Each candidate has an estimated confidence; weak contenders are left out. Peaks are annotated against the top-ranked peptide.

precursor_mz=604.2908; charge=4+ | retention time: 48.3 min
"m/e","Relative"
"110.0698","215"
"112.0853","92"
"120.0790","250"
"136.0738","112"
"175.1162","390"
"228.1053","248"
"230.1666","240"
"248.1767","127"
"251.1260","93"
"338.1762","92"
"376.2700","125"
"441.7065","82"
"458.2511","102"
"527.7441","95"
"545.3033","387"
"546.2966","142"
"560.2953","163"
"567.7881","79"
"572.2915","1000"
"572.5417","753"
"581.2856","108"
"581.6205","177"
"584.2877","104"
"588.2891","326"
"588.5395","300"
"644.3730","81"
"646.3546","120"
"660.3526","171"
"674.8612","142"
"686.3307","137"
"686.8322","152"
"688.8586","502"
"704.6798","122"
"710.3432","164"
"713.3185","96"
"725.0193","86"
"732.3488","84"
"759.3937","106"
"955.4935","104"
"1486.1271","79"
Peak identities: immonium R-NH3 112.0853; immonium F 120.0790; y1 175.1162; whole tag 230.1666; b6++ 458.2511; b3 545.3033; b8++ 560.2953; precursor-CH4SO++++ 588.2891; precursor-CH4SO++++ 13C 588.5395; b4 644.3730; b10++ 660.3526; b11++ 688.8586; b5 759.3937; b7-NH3 955.4935
Top hit: [TMT6plex]-SIDVDRGFLSGPM[Oxidation]GSGM[Oxidation]RDR
Certainty: highly likely, 90%
Modifications: a TMT 6/10/11-plex tag on the N-terminus, oxidation on M13 and oxidation on M17
Molecular formula: C96[13C]4H165N30[15N]O34S2
Calculated mass: 2413.1681 Da
Explained intensity: 40%
Cleavages seen: 8 of 19
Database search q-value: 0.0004
Protein match: Myelin expression factor 2 (Myef2, Q8C854)
Position in protein: 489-508
Protein's organism: Mus musculus
Measured neutral mass: 2413.134 Da
Stretches of unproven order: S1-D3, G7-F8, L9-S10, P12-D19

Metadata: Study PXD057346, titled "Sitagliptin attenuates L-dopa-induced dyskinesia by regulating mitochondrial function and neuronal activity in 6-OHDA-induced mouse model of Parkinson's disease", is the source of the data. The analysed material came from Mus musculus. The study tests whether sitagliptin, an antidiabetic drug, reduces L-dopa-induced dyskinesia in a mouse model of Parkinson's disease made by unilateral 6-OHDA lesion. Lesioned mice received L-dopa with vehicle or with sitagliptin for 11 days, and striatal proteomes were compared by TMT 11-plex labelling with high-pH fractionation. The digest was prepared with trypsin. Mass spectrometer: Orbitrap Exploris 240. Fragmentation method: HCD.